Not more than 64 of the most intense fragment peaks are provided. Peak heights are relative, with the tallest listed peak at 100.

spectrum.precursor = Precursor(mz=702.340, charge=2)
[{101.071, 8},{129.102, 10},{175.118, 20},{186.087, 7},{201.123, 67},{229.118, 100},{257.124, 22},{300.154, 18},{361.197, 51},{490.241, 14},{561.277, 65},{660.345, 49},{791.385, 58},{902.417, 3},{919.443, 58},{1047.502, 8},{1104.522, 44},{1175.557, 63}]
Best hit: VEAGQQMVAEWR
Estimated probability: 0.99
From protein: Ubiquinol-cytochrome c reductase iron-sulfur subunit (petA, Q88N95)
Protein positions: 57-68
Stretches of unproven order: V1-E2
Labelled peaks: 175.118 (y1), 361.197 (y2), 490.241 (y3), 561.277 (y4), 660.345 (y5), 791.385 (y6), 919.443 (y7), 1047.502 (y8), 1104.522 (y9), 1175.557 (y10), 229.118 (b2), 300.154 (b3), 902.417 (y7-NH3), 201.123 (a2), 186.087 (int(GQ)), 257.124 (int(QQ)), 101.071 (imm Q)

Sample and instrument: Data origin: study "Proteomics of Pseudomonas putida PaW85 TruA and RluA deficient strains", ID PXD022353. organism=Pseudomonas putida KT2440. Sample conditions: strain: PaW85 (KT2440 isogenic); material: whole cells; genotype: truA deletion; medium: M9 glucose + casamino acids; time: mid-log phase. The protease used was trypsin. Acquired on LTQ Orbitrap XL.